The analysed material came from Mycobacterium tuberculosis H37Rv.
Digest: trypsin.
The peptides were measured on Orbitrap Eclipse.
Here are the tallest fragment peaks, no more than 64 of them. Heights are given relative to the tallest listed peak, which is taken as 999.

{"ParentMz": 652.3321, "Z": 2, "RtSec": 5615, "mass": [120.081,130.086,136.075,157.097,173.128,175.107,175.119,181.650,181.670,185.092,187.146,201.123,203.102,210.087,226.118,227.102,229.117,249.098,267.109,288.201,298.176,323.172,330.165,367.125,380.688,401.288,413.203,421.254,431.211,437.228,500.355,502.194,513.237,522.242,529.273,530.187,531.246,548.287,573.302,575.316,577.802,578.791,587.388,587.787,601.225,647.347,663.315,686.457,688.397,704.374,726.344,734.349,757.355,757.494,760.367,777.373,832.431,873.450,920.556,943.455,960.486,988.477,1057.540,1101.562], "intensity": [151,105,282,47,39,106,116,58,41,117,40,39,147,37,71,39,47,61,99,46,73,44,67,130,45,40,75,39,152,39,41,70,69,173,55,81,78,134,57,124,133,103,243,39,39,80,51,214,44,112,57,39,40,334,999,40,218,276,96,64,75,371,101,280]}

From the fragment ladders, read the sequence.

Converting the precursor at m/z 652.3321 (2+) to neutral mass gives 1302.650 Da.

The y series goes from the C-terminus, and its starting value is water plus a proton (19.018):
y1 175.119: +156.101 = R
y ion 548.287: +373.168 = a gap, not read here
y ion 663.315: +115.028 = D
y ion 760.367: +97.052 = P
y ion 873.450: +113.083 = L/I
y ion 988.477: +115.027 = D
y ion 1101.562: +113.085 = L/I
MH+ minus the last y ion: 202.09 = tentatively A + M, or T + T, order unknown

b ladder (N-terminus first), start = proton (1.007):
b2 203.102: +202.095 = tentatively A + M, or T + T, order unknown
b4 431.211: +228.109 = tentatively D + L/I, or E + V, or M + P, order unknown

From these steps alone: [gap 202.095]LDLPD[gap 373.168]R. Any L could be I.

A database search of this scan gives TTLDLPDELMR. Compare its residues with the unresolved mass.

The gap of 202.095 is TT, calculated 202.095.
The gap of 373.168 is ELM, calculated 373.167.
Peptide mass: 1302.649 Da (calculated).

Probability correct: 99%
What each peak is: 175.119 y1, 548.287 y4, 663.315 y5, 760.367 y6, 380.688 y6(2+), 873.450 y7, 437.228 y7(2+), 988.477 y8, 1101.562 y9, 203.102 b2, 431.211 b4, 185.092 b2-18, 298.176 b3-18, 413.203 b4-18, 175.107 a2, 201.123 int LD-28, 229.117 int LD, 330.165 int TLD